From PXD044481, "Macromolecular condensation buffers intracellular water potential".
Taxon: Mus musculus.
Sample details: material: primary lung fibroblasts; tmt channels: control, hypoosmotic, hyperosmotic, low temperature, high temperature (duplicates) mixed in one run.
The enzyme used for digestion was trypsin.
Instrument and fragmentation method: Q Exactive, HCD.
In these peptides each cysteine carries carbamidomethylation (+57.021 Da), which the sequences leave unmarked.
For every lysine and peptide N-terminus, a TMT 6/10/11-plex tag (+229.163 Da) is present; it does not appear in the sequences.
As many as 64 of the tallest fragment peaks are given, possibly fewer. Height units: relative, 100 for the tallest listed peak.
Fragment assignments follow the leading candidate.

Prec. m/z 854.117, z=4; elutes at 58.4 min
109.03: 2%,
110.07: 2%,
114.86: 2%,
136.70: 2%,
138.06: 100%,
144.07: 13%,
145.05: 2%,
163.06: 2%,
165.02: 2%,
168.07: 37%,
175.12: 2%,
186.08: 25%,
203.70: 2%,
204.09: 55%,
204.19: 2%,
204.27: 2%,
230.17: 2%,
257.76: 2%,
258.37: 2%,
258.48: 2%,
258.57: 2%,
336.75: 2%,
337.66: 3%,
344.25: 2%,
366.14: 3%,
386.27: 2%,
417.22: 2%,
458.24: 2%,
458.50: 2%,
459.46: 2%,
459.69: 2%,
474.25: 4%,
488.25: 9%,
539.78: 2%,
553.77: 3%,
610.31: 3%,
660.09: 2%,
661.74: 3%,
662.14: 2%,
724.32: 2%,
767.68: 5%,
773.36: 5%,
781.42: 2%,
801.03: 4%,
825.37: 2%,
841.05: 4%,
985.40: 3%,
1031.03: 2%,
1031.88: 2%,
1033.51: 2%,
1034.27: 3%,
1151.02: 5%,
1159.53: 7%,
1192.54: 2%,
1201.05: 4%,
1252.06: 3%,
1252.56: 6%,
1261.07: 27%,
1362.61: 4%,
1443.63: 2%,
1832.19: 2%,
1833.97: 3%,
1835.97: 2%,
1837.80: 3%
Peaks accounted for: 175.12: y1, 417.22: y4, 724.32: y6, 825.37: y7, 985.40: y8, 386.27: b1, 781.42: b4, 488.25: b6^2+, 553.77: b7^2+, 610.31: b8^2+, 138.06: oxonium HexNAc fragment, 144.07: oxonium HexNAc fragment, 168.07: oxonium HexNAc-2H2O, 186.08: oxonium HexNAc-H2O, 204.09: oxonium HexNAc, 366.14: oxonium HexHexNAc, 773.36: Y0^3+, 841.05: Y1^3+, 1159.53: Y0^2+, 1261.07: Y1^2+, 1362.61: Y2^2+, 1443.63: Y3^2+, 110.07: H immonium, 230.17: intact tag
Likeliest peptide: RHEEGHMLN[Glycan:HexNAc3Hex3]CTCFGQGR - 90%
Mods: an N-glycan of composition HexNAc3Hex3 on N9
Formula: C133[13C]4H218N35[15N]O59S3
Theoretical neutral mass: 3412.4432 Da
Bond coverage: 10 of 16
Protein match: Fibronectin (Fn1, P11276)
Precursor neutral mass: 3412.439 Da